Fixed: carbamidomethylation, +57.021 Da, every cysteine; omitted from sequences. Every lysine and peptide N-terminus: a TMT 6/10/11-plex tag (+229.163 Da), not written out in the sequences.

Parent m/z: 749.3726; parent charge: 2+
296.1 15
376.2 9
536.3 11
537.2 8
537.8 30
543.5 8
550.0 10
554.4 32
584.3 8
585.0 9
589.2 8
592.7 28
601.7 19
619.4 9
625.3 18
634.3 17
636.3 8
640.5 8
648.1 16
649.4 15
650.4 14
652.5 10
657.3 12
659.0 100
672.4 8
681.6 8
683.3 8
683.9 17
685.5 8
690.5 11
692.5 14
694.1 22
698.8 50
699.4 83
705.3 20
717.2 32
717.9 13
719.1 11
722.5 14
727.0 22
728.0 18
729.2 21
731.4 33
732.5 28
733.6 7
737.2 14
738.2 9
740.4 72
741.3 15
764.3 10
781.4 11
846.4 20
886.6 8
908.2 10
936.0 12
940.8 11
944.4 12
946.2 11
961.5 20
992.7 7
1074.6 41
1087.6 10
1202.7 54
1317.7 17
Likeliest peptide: GPGIYEDLQNY (prob. 99%)
Intensity explained: 32%
Bonds covered: 6 of 10
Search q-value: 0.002
Species: Rattus norvegicus
Measured neutral mass: 1496.731 Da
Order taken from the database: G1-I4, N10-Y11
Fragment assignments: 296.1 y2, 536.3 b4-H2O, 554.4 b4, 634.3 y5-H2O, 699.4 b5-H2O, 740.4 p-H2O²⁺, 764.3 y6-NH3, 781.4 y6, 846.4 b6, 944.4 y7, 961.5 b7, 1074.6 b8, 1202.7 b9

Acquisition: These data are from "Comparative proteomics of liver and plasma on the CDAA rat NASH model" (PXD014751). The sample analysed here came from Rattus norvegicus. Sample conditions: strain: Han Wistar (RjHan:WI); time: 12 weeks on diet; diet: CDAA and CSAA animals mixed in one TMT plex. Proteins were digested with trypsin. Acquisition: CID on Orbitrap Fusion Lumos. Low-resolution MS/MS; allow 0.5 m/z on fragment masses.